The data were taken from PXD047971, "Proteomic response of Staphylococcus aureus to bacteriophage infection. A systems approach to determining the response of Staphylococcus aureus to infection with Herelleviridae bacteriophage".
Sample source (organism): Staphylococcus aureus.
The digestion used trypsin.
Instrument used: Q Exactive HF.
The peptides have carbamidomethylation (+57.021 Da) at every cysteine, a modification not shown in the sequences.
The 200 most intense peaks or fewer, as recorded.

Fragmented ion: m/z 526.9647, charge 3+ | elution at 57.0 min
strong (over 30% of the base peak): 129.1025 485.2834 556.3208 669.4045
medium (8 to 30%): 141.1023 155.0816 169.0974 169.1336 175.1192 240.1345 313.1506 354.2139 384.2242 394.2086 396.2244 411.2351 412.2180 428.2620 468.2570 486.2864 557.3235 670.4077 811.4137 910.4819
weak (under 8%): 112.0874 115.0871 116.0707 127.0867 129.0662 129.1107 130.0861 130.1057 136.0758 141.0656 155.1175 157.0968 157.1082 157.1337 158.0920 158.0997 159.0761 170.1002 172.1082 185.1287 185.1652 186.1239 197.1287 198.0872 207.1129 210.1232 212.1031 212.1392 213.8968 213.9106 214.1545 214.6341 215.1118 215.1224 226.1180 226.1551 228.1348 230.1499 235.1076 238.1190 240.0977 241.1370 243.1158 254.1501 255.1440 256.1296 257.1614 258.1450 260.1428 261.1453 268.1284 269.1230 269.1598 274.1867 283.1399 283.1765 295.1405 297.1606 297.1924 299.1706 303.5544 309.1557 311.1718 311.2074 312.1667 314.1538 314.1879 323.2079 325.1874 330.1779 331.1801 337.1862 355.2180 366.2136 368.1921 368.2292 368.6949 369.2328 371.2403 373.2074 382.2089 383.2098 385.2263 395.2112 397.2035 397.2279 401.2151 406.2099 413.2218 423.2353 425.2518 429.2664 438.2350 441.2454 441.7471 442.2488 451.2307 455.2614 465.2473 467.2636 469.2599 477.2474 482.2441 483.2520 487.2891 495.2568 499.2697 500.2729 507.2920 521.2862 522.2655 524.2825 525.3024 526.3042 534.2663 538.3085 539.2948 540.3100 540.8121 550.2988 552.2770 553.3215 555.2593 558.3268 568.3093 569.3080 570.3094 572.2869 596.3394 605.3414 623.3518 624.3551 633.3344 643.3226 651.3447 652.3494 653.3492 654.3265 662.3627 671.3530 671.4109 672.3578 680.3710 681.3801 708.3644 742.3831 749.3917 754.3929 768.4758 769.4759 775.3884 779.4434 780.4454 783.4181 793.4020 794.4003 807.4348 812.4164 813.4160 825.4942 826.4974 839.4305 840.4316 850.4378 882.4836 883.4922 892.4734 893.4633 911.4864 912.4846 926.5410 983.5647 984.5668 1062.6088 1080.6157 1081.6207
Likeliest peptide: MKPAAPGTGVIAGGPVR (0.95)
Monoisotopic mass: 1577.8712 Da
Error: +0.7 ppm
Explained intensity: 79%
Taxon: Staphylococcus aureus
Measured neutral mass: 1577.872 Da
Order not fixed by the main ion series: M1-K2, P3-A5
Identified fragments:
| m/z | ion |
|---|---|
| 175.1192 | y1 +R |
| 274.1867 | y2 +V |
| 371.2403 | y3 +P |
| 186.1239 | y3^2+ |
| 428.2620 | y4 +G |
| 214.6341 | y4^2+ |
| 485.2834 | y5 +G |
| 556.3208 | y6 +A |
| 669.4045 | y7 +I |
| 768.4758 | y8 +V |
| 825.4942 | y9 +G |
| 926.5410 | y10 +T |
| 983.5647 | y11 +G |
| 1080.6157 | y12 +P |
| 260.1428 | b2 +MK |
| 499.2697 | b5 +PAA |
| 653.3492 | b7 +PG |
| 754.3929 | b8 +T |
| 811.4137 | b9 +G |
| 406.2099 | b9^2+ |
| 910.4819 | b10 +V |
| 157.1082 | y1-H2O |
| 158.0920 | y1-NH3 |
| 257.1614 | y2-NH3 |
| 354.2139 | y3-NH3 |
| 411.2351 | y4-NH3 |
| 468.2570 | y5-NH3 |
| 539.2948 | y6-NH3 |
| 455.2614 | y10-NH3^2+ |
| 1062.6088 | y12-H2O |
| 243.1158 | b2-NH3 |
| 482.2441 | b5-NH3 |
| 368.6949 | b8-H2O^2+ |
| 793.4020 | b9-H2O |
| 397.2035 | b9-H2O^2+ |
| 892.4734 | b10-H2O |
| 893.4633 | b10-NH3 |
| 783.4181 | a9 |
| 882.4836 | a10 |
| 521.2862 | prec-NH3^3+ |
| 127.0867 | PG-CO internal |
| 129.0662 | AG internal |
| 129.1025 | GV-CO internal |
| 141.0656 | GT-H2O internal |
| 141.1023 | PA-CO internal |
| 155.0816 | PG internal |
| 157.0968 | GV internal |
| 157.1337 | IA-CO internal |
| 159.0761 | GT internal |
| 169.0974 | PA internal |
| 169.1336 | PV-CO internal |
| 185.1287 | IA internal |
| 197.1287 | PV internal |
| 212.1031 | GGP internal |
| 226.1180 | APG internal |
| 226.1551 | KP internal |
| 238.1190 | PGT-H2O internal |
| 240.1345 | PAA internal |
| 254.1501 | GPV internal |
| 256.1296 | PGT internal |
| 258.1450 | TGV internal |
| 283.1399 | AGGP internal |
| 297.1924 | KPA internal |
| 299.1706 | IAGG internal |
| 311.1718 | GGPV internal |
| 313.1506 | PGTG internal |
| 337.1862 | PAAP internal |
| 368.2292 | KPAA internal |
| 394.2086 | PAAPG internal |
| 412.2180 | PGTGV internal |
| 495.2568 | PAAPGT internal |
| 525.3024 | PGTGVI internal |
| 112.0874 | Imm-R-NH3 |
| 130.1057 | GV-CO internal iso1 |
| 170.1002 | PA internal iso1 |
| 241.1370 | PAA internal iso1 |
| 261.1453 | b2 iso1 |
| 314.1538 | PGTG internal iso1 |
| 355.2180 | y3-NH3 iso1 |
| 369.2328 | KPAA internal iso1 |
| 395.2112 | PAAPG internal iso1 |
| 413.2218 | PGTGV internal iso1 |
| 429.2664 | y4 iso1 |
| 469.2599 | y5-NH3 iso1 |
| 483.2520 | b5-NH3 iso1 |
| 486.2864 | y5 iso1 |
| 487.2891 | y5 iso2 |
| 500.2729 | b5 iso1 |
| 526.3042 | PGTGVI internal iso1 |
| 557.3235 | y6 iso1 |
| 558.3268 | y6 iso2 |
| 670.4077 | y7 iso1 |
| 671.4109 | y7 iso2 |
| 769.4759 | y8 iso1 |
| 794.4003 | b9-H2O iso1 |
| 812.4164 | b9 iso1 |
| 813.4160 | b9 iso2 |
| 826.4974 | y9 iso1 |
| 883.4922 | a10 iso1 |
| 911.4864 | b10 iso1 |
| 912.4846 | b10 iso2 |
| 984.5668 | y11 iso1 |
| 1081.6207 | y12 iso1 |